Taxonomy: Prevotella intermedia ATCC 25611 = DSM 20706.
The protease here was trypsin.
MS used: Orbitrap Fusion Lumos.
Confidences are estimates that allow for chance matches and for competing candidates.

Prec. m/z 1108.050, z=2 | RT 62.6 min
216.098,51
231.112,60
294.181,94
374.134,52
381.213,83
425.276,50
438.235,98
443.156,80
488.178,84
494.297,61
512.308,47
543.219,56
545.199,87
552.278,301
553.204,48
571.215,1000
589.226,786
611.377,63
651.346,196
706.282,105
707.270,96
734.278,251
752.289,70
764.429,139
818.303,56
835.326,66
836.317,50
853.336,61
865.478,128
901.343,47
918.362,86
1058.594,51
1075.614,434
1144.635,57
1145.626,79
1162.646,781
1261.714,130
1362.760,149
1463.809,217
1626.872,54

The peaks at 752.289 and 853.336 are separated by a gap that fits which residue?
Delta = 101.047; match: threonine (T) (residue mass 101.048).

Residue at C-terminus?
K, lysine.

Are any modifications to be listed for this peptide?
Yes. To be listed: cyclisation to pyroglutamate on the N-terminus.

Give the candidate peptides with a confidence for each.
- [Gln->pyro-Glu]-QFDNTYTTVSPLTLVNGSFK (very strong)

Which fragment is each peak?
571.215 (b5-18), 589.226 (b5), 1162.646 (y11), 1075.614 (y10), 552.278 (y5), 734.278 (b6-18), 1463.809 (y14), 651.346 (y6), 1362.760 (y13), 764.429 (y7), 1261.714 (y12), 865.478 (y8), 438.235 (y4), 294.181 (y2), 488.178 (b4), 381.213 (y3), 1145.626 (y11-17), 752.289 (b6), 835.326 (b7-18), 853.336 (b7), 231.112 (a2), 1144.635 (y11-18), 1626.872 (y15), 374.134 (b3), 1058.594 (y10-17), 216.098 (int. NT), 425.276 (int. PLTL), 836.317 (b7-17)